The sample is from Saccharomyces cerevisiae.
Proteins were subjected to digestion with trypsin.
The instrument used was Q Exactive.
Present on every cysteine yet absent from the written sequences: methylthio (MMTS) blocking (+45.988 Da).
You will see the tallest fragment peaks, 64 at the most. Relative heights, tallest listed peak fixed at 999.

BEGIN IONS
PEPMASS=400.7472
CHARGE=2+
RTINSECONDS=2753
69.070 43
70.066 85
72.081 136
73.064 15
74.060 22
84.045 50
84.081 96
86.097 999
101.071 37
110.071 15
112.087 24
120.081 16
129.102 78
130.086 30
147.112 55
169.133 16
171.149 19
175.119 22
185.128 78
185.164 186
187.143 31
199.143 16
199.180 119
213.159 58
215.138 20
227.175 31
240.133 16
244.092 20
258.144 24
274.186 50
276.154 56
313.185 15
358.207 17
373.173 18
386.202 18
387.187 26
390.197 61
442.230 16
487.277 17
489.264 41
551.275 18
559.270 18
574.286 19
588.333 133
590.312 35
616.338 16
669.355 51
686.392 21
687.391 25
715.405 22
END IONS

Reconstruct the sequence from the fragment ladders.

The precursor's neutral mass is 799.480 Da, given m/z 400.7472 and charge 2+.

Take water plus a proton (19.018) as the start and read the y series from the C-terminus:
y1 147.112: +128.094 = K
y2 276.154: +129.042 = E
y3 390.197: +114.043 = N
y4 489.264: +99.067 = V
y5 588.333: +99.069 = V
Delta (MH+ - last y): 212.15 = maybe L/I + V; order not shown

The steps fix <gap 212.15>VVNEK, where a mass stands for residues that they leave open.

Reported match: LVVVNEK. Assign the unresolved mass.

212.15 Da is LV, whose residues add up to 212.152.
Peptide mass: 799.480 Da (calculated).

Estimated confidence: secure
Annotation: 72.081 immonium V, 84.045 immonium E-H2O, 84.081 immonium K-NH3, 86.097 immonium L/I, 129.102 y1-H2O, 130.086 y1-NH3, 147.112 y1, 171.149 int. VV-CO, 185.164 a2, 199.143 int. VV, 213.159 b2, 244.092 int. NE, 258.144 y2-H2O, 276.154 y2, 313.185 int. VVN, 373.173 y3-NH3, 390.197 y3, 442.230 int. VVNE, 489.264 y4, 588.333 y5